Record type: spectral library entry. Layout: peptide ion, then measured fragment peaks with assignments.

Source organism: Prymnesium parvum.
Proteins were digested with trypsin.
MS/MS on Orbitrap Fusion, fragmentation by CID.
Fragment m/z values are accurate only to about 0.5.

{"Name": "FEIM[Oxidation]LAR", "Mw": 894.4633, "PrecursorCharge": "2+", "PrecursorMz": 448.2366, "ms2": [
  {"mass_to_charge": 136.0, "rel": 13},
  {"mass_to_charge": 175.1, "rel": 90, "ann": "y1"},
  {"mass_to_charge": 186.1, "rel": 62},
  {"mass_to_charge": 199.2, "rel": 39},
  {"mass_to_charge": 227.2, "rel": 25},
  {"mass_to_charge": 229.2, "rel": 14},
  {"mass_to_charge": 231.2, "rel": 16},
  {"mass_to_charge": 246.2, "rel": 113, "ann": "y2"},
  {"mass_to_charge": 249.2, "rel": 505, "ann": "a2"},
  {"mass_to_charge": 272.2, "rel": 25},
  {"mass_to_charge": 277.1, "rel": 720, "ann": "b2"},
  {"mass_to_charge": 278.0, "rel": 27},
  {"mass_to_charge": 284.2, "rel": 20},
  {"mass_to_charge": 291.7, "rel": 30},
  {"mass_to_charge": 310.2, "rel": 143, "ann": "y5(2+)"},
  {"mass_to_charge": 316.1, "rel": 16},
  {"mass_to_charge": 317.2, "rel": 37},
  {"mass_to_charge": 327.2, "rel": 27},
  {"mass_to_charge": 338.2, "rel": 102},
  {"mass_to_charge": 339.1, "rel": 19},
  {"mass_to_charge": 345.2, "rel": 40},
  {"mass_to_charge": 359.3, "rel": 117, "ann": "y3"},
  {"mass_to_charge": 380.6, "rel": 45},
  {"mass_to_charge": 381.2, "rel": 18},
  {"mass_to_charge": 390.2, "rel": 133, "ann": "b3"},
  {"mass_to_charge": 392.0, "rel": 31},
  {"mass_to_charge": 408.3, "rel": 34},
  {"mass_to_charge": 416.3, "rel": 59},
  {"mass_to_charge": 430.2, "rel": 129},
  {"mass_to_charge": 431.3, "rel": 14},
  {"mass_to_charge": 432.1, "rel": 146},
  {"mass_to_charge": 432.6, "rel": 14},
  {"mass_to_charge": 433.1, "rel": 29},
  {"mass_to_charge": 438.7, "rel": 36},
  {"mass_to_charge": 439.2, "rel": 96, "ann": "parent-18(2+)"},
  {"mass_to_charge": 439.7, "rel": 19},
  {"mass_to_charge": 441.8, "rel": 23},
  {"mass_to_charge": 442.2, "rel": 23},
  {"mass_to_charge": 451.3, "rel": 23},
  {"mass_to_charge": 452.4, "rel": 17},
  {"mass_to_charge": 463.3, "rel": 16},
  {"mass_to_charge": 502.8, "rel": 17},
  {"mass_to_charge": 505.4, "rel": 16},
  {"mass_to_charge": 506.3, "rel": 298, "ann": "y4"},
  {"mass_to_charge": 510.4, "rel": 31},
  {"mass_to_charge": 513.3, "rel": 20},
  {"mass_to_charge": 537.2, "rel": 53, "ann": "b4"},
  {"mass_to_charge": 548.2, "rel": 14},
  {"mass_to_charge": 558.8, "rel": 112},
  {"mass_to_charge": 582.3, "rel": 55},
  {"mass_to_charge": 583.4, "rel": 16},
  {"mass_to_charge": 597.3, "rel": 16},
  {"mass_to_charge": 615.2, "rel": 25},
  {"mass_to_charge": 618.3, "rel": 130},
  {"mass_to_charge": 619.0, "rel": 55},
  {"mass_to_charge": 619.5, "rel": 999, "ann": "y5"},
  {"mass_to_charge": 650.3, "rel": 45, "ann": "b5"},
  {"mass_to_charge": 653.4, "rel": 30},
  {"mass_to_charge": 689.5, "rel": 13},
  {"mass_to_charge": 721.3, "rel": 50, "ann": "b6"},
  {"mass_to_charge": 748.5, "rel": 76, "ann": "y6"},
  {"mass_to_charge": 760.5, "rel": 45},
  {"mass_to_charge": 782.3, "rel": 21},
  {"mass_to_charge": 891.6, "rel": 15}
]}
Estimated confidence: 0.99

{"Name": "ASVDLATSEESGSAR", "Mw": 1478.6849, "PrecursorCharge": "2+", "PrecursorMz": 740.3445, "ms2": [
  {"mass_to_charge": 333.3, "rel": 73, "ann": "y3"},
  {"mass_to_charge": 440.1, "rel": 73},
  {"mass_to_charge": 449.2, "rel": 155},
  {"mass_to_charge": 462.3, "rel": 643, "ann": "y9(2+)"},
  {"mass_to_charge": 463.3, "rel": 141},
  {"mass_to_charge": 466.2, "rel": 67},
  {"mass_to_charge": 468.2, "rel": 95},
  {"mass_to_charge": 477.1, "rel": 105},
  {"mass_to_charge": 486.3, "rel": 65, "ann": "b5"},
  {"mass_to_charge": 495.2, "rel": 82},
  {"mass_to_charge": 513.4, "rel": 72},
  {"mass_to_charge": 533.1, "rel": 82},
  {"mass_to_charge": 539.2, "rel": 92},
  {"mass_to_charge": 557.3, "rel": 126, "ann": "b6"},
  {"mass_to_charge": 561.4, "rel": 140},
  {"mass_to_charge": 562.1, "rel": 70},
  {"mass_to_charge": 606.3, "rel": 171, "ann": "y6"},
  {"mass_to_charge": 617.8, "rel": 84},
  {"mass_to_charge": 618.4, "rel": 351},
  {"mass_to_charge": 619.5, "rel": 89},
  {"mass_to_charge": 620.3, "rel": 88},
  {"mass_to_charge": 621.3, "rel": 73},
  {"mass_to_charge": 658.1, "rel": 87},
  {"mass_to_charge": 676.0, "rel": 76},
  {"mass_to_charge": 676.4, "rel": 238},
  {"mass_to_charge": 678.3, "rel": 102},
  {"mass_to_charge": 681.9, "rel": 81},
  {"mass_to_charge": 689.5, "rel": 382},
  {"mass_to_charge": 707.5, "rel": 156},
  {"mass_to_charge": 711.3, "rel": 66},
  {"mass_to_charge": 713.1, "rel": 93},
  {"mass_to_charge": 713.9, "rel": 80},
  {"mass_to_charge": 721.8, "rel": 74},
  {"mass_to_charge": 722.3, "rel": 999},
  {"mass_to_charge": 722.9, "rel": 91},
  {"mass_to_charge": 730.5, "rel": 69},
  {"mass_to_charge": 730.8, "rel": 534},
  {"mass_to_charge": 731.4, "rel": 446, "ann": "parent-18(2+)"},
  {"mass_to_charge": 733.7, "rel": 106},
  {"mass_to_charge": 734.9, "rel": 69},
  {"mass_to_charge": 762.4, "rel": 95},
  {"mass_to_charge": 790.4, "rel": 110},
  {"mass_to_charge": 818.4, "rel": 289},
  {"mass_to_charge": 822.3, "rel": 71, "ann": "y8"},
  {"mass_to_charge": 845.2, "rel": 86},
  {"mass_to_charge": 856.5, "rel": 120, "ann": "b9-18"},
  {"mass_to_charge": 900.2, "rel": 69},
  {"mass_to_charge": 911.7, "rel": 70},
  {"mass_to_charge": 923.5, "rel": 359, "ann": "y9"},
  {"mass_to_charge": 946.5, "rel": 179},
  {"mass_to_charge": 982.3, "rel": 68},
  {"mass_to_charge": 994.5, "rel": 91, "ann": "y10"},
  {"mass_to_charge": 999.5, "rel": 98},
  {"mass_to_charge": 1000.6, "rel": 73},
  {"mass_to_charge": 1017.5, "rel": 143},
  {"mass_to_charge": 1061.0, "rel": 80},
  {"mass_to_charge": 1061.5, "rel": 121},
  {"mass_to_charge": 1086.5, "rel": 83},
  {"mass_to_charge": 1147.6, "rel": 106, "ann": "b12"},
  {"mass_to_charge": 1148.6, "rel": 194},
  {"mass_to_charge": 1202.5, "rel": 66},
  {"mass_to_charge": 1222.5, "rel": 88, "ann": "y12"},
  {"mass_to_charge": 1235.9, "rel": 107},
  {"mass_to_charge": 1286.4, "rel": 78}
]}
Estimated confidence: 0.99

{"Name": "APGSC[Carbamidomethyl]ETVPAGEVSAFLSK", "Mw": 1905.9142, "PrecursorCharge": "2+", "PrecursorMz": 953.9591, "ms2": [
  {"mass_to_charge": 347.2, "rel": 30, "ann": "y3"},
  {"mass_to_charge": 494.3, "rel": 18, "ann": "y4"},
  {"mass_to_charge": 495.2, "rel": 29},
  {"mass_to_charge": 531.1, "rel": 53},
  {"mass_to_charge": 559.3, "rel": 19},
  {"mass_to_charge": 561.3, "rel": 18},
  {"mass_to_charge": 565.5, "rel": 19, "ann": "y5"},
  {"mass_to_charge": 614.1, "rel": 34},
  {"mass_to_charge": 615.1, "rel": 19},
  {"mass_to_charge": 616.2, "rel": 26},
  {"mass_to_charge": 632.3, "rel": 18},
  {"mass_to_charge": 652.4, "rel": 62, "ann": "y6"},
  {"mass_to_charge": 653.4, "rel": 29},
  {"mass_to_charge": 685.1, "rel": 22, "ann": "b7-18"},
  {"mass_to_charge": 703.4, "rel": 33, "ann": "b7"},
  {"mass_to_charge": 704.2, "rel": 25},
  {"mass_to_charge": 731.3, "rel": 46},
  {"mass_to_charge": 732.2, "rel": 23},
  {"mass_to_charge": 739.3, "rel": 22},
  {"mass_to_charge": 751.5, "rel": 30, "ann": "y7"},
  {"mass_to_charge": 759.4, "rel": 37},
  {"mass_to_charge": 766.2, "rel": 34},
  {"mass_to_charge": 767.4, "rel": 32},
  {"mass_to_charge": 774.4, "rel": 38, "ann": "a8"},
  {"mass_to_charge": 775.4, "rel": 26},
  {"mass_to_charge": 784.3, "rel": 207, "ann": "b8-18"},
  {"mass_to_charge": 785.4, "rel": 136, "ann": "b8-18+i"},
  {"mass_to_charge": 786.4, "rel": 34},
  {"mass_to_charge": 802.3, "rel": 377, "ann": "b8"},
  {"mass_to_charge": 803.4, "rel": 260},
  {"mass_to_charge": 804.3, "rel": 54},
  {"mass_to_charge": 872.4, "rel": 20},
  {"mass_to_charge": 881.5, "rel": 22, "ann": "b9-18"},
  {"mass_to_charge": 918.9, "rel": 52},
  {"mass_to_charge": 919.5, "rel": 33, "ann": "y9-18"},
  {"mass_to_charge": 924.4, "rel": 20},
  {"mass_to_charge": 936.2, "rel": 28},
  {"mass_to_charge": 936.6, "rel": 21},
  {"mass_to_charge": 937.0, "rel": 33},
  {"mass_to_charge": 937.6, "rel": 61, "ann": "y9"},
  {"mass_to_charge": 938.6, "rel": 52},
  {"mass_to_charge": 945.5, "rel": 72},
  {"mass_to_charge": 946.1, "rel": 37},
  {"mass_to_charge": 1087.5, "rel": 19},
  {"mass_to_charge": 1088.5, "rel": 20, "ann": "y11-17"},
  {"mass_to_charge": 1105.7, "rel": 704, "ann": "y11"},
  {"mass_to_charge": 1106.6, "rel": 999},
  {"mass_to_charge": 1107.6, "rel": 251},
  {"mass_to_charge": 1108.4, "rel": 19},
  {"mass_to_charge": 1157.6, "rel": 25},
  {"mass_to_charge": 1204.6, "rel": 48, "ann": "y12"},
  {"mass_to_charge": 1205.7, "rel": 76},
  {"mass_to_charge": 1237.6, "rel": 18, "ann": "b13-18"},
  {"mass_to_charge": 1256.6, "rel": 19},
  {"mass_to_charge": 1305.7, "rel": 33, "ann": "y13"},
  {"mass_to_charge": 1306.8, "rel": 75},
  {"mass_to_charge": 1307.7, "rel": 25},
  {"mass_to_charge": 1414.6, "rel": 22},
  {"mass_to_charge": 1435.7, "rel": 29},
  {"mass_to_charge": 1436.8, "rel": 29},
  {"mass_to_charge": 1543.7, "rel": 18},
  {"mass_to_charge": 1596.0, "rel": 18},
  {"mass_to_charge": 1674.8, "rel": 26},
  {"mass_to_charge": 1739.9, "rel": 19}
]}
Estimated confidence: 0.99